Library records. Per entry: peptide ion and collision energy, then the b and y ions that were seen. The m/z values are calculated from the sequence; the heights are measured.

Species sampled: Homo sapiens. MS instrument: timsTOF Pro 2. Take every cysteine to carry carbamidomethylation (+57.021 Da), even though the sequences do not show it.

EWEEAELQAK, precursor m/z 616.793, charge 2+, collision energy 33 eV
316.129 ... 0.16 "b2"
346.208 ... 0.07 "y3"
445.172 ... 0.13 "b3"
459.293 ... 1.00 "y4"
588.335 ... 0.20 "y5"
645.251 ... 0.14 "b5"
659.372 ... 0.57 "y6"
788.415 ... 0.48 "y7"
917.457 ... 0.39 "y8"

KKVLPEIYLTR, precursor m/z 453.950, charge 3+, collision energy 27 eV
276.167 ... 0.14 "y2"
356.266 ... 0.39 "b3"
389.251 ... 0.50 "y3"
469.350 ... 1.00 "b4"
552.314 ... 0.85 "y4"
552.327 ... 0.42 "y9 2+"
665.398 ... 0.51 "y5"
695.445 ... 0.49 "b6"
891.493 ... 0.42 "y7"

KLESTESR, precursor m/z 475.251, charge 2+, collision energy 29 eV
371.229 ... 0.13 "b3"
458.261 ... 0.39 "b4"
492.241 ... 0.34 "y4"
579.273 ... 1.00 "y5"
708.316 ... 0.30 "y6"
821.400 ... 0.95 "y7"

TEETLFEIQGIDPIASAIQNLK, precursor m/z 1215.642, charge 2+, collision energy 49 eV
502.298 ... 1.00 "y4"
574.272 ... 0.59 "b5"
721.340 ... 0.18 "b6"
773.452 ... 0.87 "y7"
844.489 ... 0.39 "y8"
850.383 ... 0.39 "b7"
1169.652 ... 0.41 "y11"
1339.758 ... 0.84 "y13"

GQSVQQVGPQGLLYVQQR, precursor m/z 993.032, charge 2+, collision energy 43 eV
186.087 ... 1.00 "b2"
273.119 ... 0.80 "b3"
303.178 ... 0.75 "y2"
431.236 ... 0.67 "y3"
500.246 ... 0.19 "b5"
530.305 ... 0.89 "y4"
628.305 ... 0.55 "b6"
693.368 ... 0.36 "y5"
727.373 ... 0.50 "b7"
784.395 ... 0.16 "b8"
806.452 ... 0.34 "y6"
919.536 ... 0.44 "y7"
976.557 ... 0.42 "y8"
1009.506 ... 0.50 "b10"
1201.669 ... 0.39 "y10"
1258.690 ... 0.67 "y11"
1357.759 ... 0.58 "y12"
1485.817 ... 0.33 "y13"
1554.828 ... 0.88 "b15"

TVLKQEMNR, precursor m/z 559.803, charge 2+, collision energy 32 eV
201.123 ... 0.16 "b2"
289.162 ... 0.23 "y2"
314.207 ... 0.08 "b3"
420.202 ... 0.20 "y3"
549.245 ... 0.52 "y4"
677.304 ... 1.00 "y5"
699.404 ... 0.11 "b6"
805.398 ... 0.43 "y6"
918.483 ... 0.28 "y7"
1017.551 ... 0.17 "y8"

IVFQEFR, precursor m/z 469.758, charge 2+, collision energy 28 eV
322.187 ... 0.34 "y2"
451.230 ... 0.19 "y3"
579.289 ... 0.26 "y4"
726.357 ... 1.00 "y5"
825.425 ... 0.32 "y6"

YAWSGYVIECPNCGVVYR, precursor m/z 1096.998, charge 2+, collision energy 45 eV
338.182 ... 0.74 "y2"
437.251 ... 1.00 "y3"
508.219 ... 0.98 "b4"
565.241 ... 0.84 "b5"
593.341 ... 0.59 "y5"
728.304 ... 0.95 "b6"
827.372 ... 0.77 "b7"
940.456 ... 0.77 "b8"
964.467 ... 0.77 "y8"
1069.499 ... 0.71 "b9"
1124.498 ... 0.66 "y9"
1229.530 ... 0.34 "b10"
1253.540 ... 0.34 "y10"
1366.624 ... 0.57 "y11"
1600.656 ... 0.90 "b13"
1685.777 ... 0.16 "y14"

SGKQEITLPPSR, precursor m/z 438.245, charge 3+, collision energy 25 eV
372.698 ... 0.60 "b7 2+"
456.257 ... 0.77 "y4"
530.257 ... 0.42 "b5"
569.341 ... 0.27 "y5"
670.388 ... 1.00 "y6"
744.389 ... 0.48 "b7"

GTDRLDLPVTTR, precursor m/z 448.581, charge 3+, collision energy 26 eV
175.119 ... 0.28 "y1"
329.661 ... 0.50 "b6 2+"
377.214 ... 0.75 "y3"
430.204 ... 0.42 "b4"
476.283 ... 0.08 "y4"
543.289 ... 0.60 "b5"
573.336 ... 0.61 "y5"
593.333 ... 0.48 "y10 2+"
658.315 ... 1.00 "b6"
686.420 ... 0.20 "y6"
771.400 ... 0.37 "b7"

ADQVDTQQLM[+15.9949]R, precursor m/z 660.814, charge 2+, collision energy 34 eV
315.130 ... 1.00 "b3"
322.154 ... 0.22 "y2"
435.238 ... 0.11 "y3"
563.297 ... 0.47 "y4"
630.273 ... 0.76 "b6"
691.356 ... 0.12 "y5"
792.403 ... 0.12 "y6"
907.430 ... 0.11 "y7"
1006.499 ... 0.11 "y8"

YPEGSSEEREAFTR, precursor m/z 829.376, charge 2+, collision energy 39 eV
494.272 ... 1.00 "y4"
534.219 ... 0.62 "b5"
779.416 ... 0.29 "y6"
879.337 ... 0.41 "b8"
1035.438 ... 0.76 "b9"
1124.533 ... 0.35 "y9"
1164.480 ... 0.56 "b10"